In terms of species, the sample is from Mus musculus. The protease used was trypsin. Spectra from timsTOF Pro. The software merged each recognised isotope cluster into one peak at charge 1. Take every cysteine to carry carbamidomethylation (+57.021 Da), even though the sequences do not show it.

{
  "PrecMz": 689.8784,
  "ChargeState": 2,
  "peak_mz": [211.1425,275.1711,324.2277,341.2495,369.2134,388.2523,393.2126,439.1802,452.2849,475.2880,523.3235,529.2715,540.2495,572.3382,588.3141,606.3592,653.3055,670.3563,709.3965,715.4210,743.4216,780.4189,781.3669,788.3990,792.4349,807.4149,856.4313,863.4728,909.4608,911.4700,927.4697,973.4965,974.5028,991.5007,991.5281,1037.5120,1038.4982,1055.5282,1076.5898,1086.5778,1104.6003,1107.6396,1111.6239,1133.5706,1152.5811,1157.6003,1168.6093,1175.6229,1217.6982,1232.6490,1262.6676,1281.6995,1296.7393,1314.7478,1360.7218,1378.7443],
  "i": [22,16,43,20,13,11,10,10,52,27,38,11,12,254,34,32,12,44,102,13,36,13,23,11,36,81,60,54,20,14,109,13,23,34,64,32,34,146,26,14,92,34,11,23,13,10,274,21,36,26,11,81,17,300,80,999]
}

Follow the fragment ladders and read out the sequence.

The precursor at m/z 689.8784 with charge 2+ has a neutral mass of 1377.742 Da.

y ions, from the C-terminus, starting at water plus a proton (19.018):
y ion 275.1711: +256.1533 = a mass that would fit K + Q
y ion 388.2523: +113.0812 = L/I
y ion 475.2880: +87.0357 = S
y ion 572.3382: +97.0502 = P
y ion 709.3965: +137.0583 = H
y ion 856.4313: +147.0348 = M(+15.99)
y ion 927.4697: +71.0384 = A
y ion 1055.5282: +128.0585 = Q
y ion 1168.6093: +113.0811 = L/I
y ion 1281.6995: +113.0902 = L/I
Delta (MH+ - last y): 97.05 = P

Starting from a proton (1.007), the b series reads from the N-terminus:
b2 211.1425: +210.1352 = a mass that would fit L/I + P
b3 324.2277: +113.0852 = L/I
b4 452.2849: +128.0572 = Q
b5 523.3235: +71.0386 = A
b6 670.3563: +147.0328 = M(+15.99)
b7 807.4149: +137.0586 = H
b9 991.5007: +184.0858 = a mass that would fit P + S
b11 1175.6229: +184.1222 = a mass that would fit A + L/I
b12 1232.6490: +57.0261 = G
MH+ - H2O - last b ion: 128.09 = K

From b 1175.6229, y 275.1711 and the neutral mass: 71.04 = A

Calculated mass 1377.744 Da; matched peptide PLIQAM[Oxidation]HPSLAGK. The mass differences alone cannot distinguish L from I.

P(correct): 0.99
Annotation:
275.1711 → y3
388.2523 → y4
475.2880 → y5
572.3382 → y6
709.3965 → y7
856.4313 → y8
927.4697 → y9
1055.5282 → y10
1168.6093 → y11
1281.6995 → y12
211.1425 → b2
324.2277 → b3
452.2849 → b4
523.3235 → b5
670.3563 → b6
807.4149 → b7
991.5007 → b9
1175.6229 → b11
588.3141 → b11++
1232.6490 → b12
792.4349 → y8-CH4SO
863.4728 → y9-CH4SO
909.4608 → y9-H2O
991.5281 → y10-CH4SO
1037.5120 → y10-H2O
1038.4982 → y10-NH3
1217.6982 → y12-CH4SO
606.3592 → b6-CH4SO
743.4216 → b7-CH4SO
973.4965 → b9-H2O
1086.5778 → b10-H2O
1111.6239 → b11-CH4SO
1157.6003 → b11-H2O
1378.7443 → precursor
369.2134 → int PSLA